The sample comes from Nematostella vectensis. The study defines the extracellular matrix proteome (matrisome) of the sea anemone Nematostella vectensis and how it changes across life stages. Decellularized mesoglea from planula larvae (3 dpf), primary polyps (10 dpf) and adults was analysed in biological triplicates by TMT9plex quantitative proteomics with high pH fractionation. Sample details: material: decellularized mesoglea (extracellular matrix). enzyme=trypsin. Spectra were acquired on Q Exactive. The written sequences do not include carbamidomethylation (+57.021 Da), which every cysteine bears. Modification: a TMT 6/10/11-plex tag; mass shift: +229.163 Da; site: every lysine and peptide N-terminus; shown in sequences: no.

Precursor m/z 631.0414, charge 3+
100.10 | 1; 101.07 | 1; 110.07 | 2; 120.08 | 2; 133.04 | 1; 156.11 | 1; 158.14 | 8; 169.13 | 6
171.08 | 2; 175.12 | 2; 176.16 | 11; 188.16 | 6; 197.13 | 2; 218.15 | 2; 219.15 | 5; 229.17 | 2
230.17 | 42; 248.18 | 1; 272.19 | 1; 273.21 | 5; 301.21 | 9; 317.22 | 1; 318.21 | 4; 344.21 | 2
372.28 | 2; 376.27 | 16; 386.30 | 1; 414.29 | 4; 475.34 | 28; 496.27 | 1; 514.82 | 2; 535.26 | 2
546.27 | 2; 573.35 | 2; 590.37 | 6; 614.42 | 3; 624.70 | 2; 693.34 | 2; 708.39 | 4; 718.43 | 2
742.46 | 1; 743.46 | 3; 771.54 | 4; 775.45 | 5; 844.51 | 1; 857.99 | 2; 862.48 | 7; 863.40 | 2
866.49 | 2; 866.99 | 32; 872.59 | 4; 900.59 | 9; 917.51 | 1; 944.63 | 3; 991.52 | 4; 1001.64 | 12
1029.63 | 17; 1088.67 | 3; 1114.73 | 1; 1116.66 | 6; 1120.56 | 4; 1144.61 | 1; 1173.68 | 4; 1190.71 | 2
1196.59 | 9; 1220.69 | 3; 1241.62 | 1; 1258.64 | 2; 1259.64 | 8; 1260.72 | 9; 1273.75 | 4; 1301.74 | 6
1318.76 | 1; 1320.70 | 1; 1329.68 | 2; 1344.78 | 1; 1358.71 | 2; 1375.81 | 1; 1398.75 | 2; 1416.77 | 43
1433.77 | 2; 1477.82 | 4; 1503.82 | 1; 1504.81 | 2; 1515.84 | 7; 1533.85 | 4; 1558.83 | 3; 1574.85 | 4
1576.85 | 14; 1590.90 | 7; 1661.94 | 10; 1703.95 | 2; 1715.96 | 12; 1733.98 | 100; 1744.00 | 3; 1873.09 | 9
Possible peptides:
1. ALKEESGQDVK (99%)
PTMs: only the fixed ones
Elemental formula: C74[13C]12H146N17[15N]3O26
Monoisotopic mass: 1890.1031 Da
Explained intensity: 44%
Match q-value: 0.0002
From protein: Aminopeptidase (NEMVEDRAFT_v1g179195, A7RL33)
Position in protein: 516-526
Order not fixed by the main ion series: none
Peak annotations: 101.07 is immonium Q | 230.17 is cleaved tag | 273.21 is a1 | 301.21 is b1 | 376.27 is y1 | 386.30 is a2 | 414.29 is b2 | 475.34 is y2 | 496.27 is y7(2+) | 573.35 is y3-NH3 | 590.37 is y3 | 718.43 is y4 | 771.54 is b3 | 775.45 is y5 | 862.48 is y6 | 872.59 is a4 | 900.59 is b4 | 991.52 is y7 | 1001.64 is a5 | 1029.63 is b5 | 1088.67 is a6 | 1116.66 is b6 | 1120.56 is y8 | 1173.68 is b7 | 1273.75 is a8 | 1301.74 is b8 | 1398.75 is b9-H2O | 1416.77 is b9 | 1477.82 is y9 | 1515.84 is b10 | 1590.90 is y10